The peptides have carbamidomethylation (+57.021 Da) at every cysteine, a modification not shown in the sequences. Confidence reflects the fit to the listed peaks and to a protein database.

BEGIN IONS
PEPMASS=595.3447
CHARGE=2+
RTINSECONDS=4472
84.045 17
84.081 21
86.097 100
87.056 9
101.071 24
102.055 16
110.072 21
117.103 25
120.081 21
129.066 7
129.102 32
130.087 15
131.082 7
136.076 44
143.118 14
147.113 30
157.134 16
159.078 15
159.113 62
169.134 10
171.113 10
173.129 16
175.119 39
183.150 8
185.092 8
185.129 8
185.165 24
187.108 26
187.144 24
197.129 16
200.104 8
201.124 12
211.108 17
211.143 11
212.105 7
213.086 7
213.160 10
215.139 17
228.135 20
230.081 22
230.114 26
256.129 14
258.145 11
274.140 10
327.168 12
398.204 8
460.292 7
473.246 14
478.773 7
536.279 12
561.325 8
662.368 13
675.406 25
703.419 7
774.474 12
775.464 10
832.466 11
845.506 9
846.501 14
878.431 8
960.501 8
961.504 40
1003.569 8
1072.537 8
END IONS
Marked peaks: imm(L/I) 86.097, a2 159.113, y1-H2O 129.102, y1 147.113, int SAA 230.114, b2 187.108, y7 675.406, imm(K-NH3) 84.081, int AVG 228.135, y1-NH3 130.087, b3-H2O 256.129, b4-H2O 327.168, y8 774.474, int VSA 258.145, b3 274.140, y9 845.506, b5-H2O 398.204, int SAA-H2O 212.105
Best hit: SVSAAVGGTVTIK [very high]
Mods: none
Formula: C51H92N14O18
Theoretical neutral mass: 1188.6714 Da
Precursor mass error: +2.9 ppm
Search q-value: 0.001
Neutral mass: 1188.675 Da
Cleavage: one end was not made by the enzyme

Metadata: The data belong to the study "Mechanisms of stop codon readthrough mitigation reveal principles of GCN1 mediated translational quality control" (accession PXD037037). Species in the dataset: Caenorhabditis elegans and Homo sapiens. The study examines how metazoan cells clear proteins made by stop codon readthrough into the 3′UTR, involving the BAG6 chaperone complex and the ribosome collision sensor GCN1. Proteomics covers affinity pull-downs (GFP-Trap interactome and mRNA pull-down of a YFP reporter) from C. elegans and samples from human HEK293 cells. Protease used: trypsin. Instrument: Q Exactive HF (fragmentation by HCD).